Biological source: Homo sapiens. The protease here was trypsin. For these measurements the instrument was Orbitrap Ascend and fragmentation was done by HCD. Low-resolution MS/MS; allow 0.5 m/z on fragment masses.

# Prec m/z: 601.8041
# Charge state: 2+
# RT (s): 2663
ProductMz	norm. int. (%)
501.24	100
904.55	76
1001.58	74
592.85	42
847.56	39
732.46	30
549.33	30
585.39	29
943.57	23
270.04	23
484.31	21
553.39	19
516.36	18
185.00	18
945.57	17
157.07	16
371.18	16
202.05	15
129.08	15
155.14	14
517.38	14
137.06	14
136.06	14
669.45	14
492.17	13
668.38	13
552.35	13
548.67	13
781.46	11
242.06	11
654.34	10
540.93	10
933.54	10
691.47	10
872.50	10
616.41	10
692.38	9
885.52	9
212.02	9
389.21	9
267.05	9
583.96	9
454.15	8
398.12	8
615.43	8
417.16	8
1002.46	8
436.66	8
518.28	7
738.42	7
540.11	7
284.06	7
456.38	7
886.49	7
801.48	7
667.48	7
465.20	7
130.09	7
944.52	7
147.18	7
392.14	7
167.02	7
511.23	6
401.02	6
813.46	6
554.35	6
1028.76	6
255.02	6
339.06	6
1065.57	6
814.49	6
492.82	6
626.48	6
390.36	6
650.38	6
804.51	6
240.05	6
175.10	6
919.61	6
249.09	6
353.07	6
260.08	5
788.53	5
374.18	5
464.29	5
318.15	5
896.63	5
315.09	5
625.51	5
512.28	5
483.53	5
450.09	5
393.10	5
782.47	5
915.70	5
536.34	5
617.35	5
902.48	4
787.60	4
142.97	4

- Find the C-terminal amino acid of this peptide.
  R = arginine.

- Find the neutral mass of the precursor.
  Result 1201.594 Da; calc: (m/z − 1.00728) × 2.

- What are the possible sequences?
  SNPGDFTLSVR[Label:13C(6)15N(4)], 99%

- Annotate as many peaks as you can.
  185.00: b2-17 | 202.05: b2 | 371.18: y3 | 454.15: b5-17 | 484.31: y4 | 501.24: y9^2 | 585.39: y5 | 592.85: precursor-18^2 | 732.46: y6 | 847.56: y7 | 902.48: b9-17 | 904.55: y8 | 1001.58: y9 | 1002.46: y9 M+1

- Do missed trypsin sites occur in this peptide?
  There are none.

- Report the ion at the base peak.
  The signal at m/z 501.24 is annotated y9^2: the last 9 residues (PGDFTLSVR), charge 2+.

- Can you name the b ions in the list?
  b2.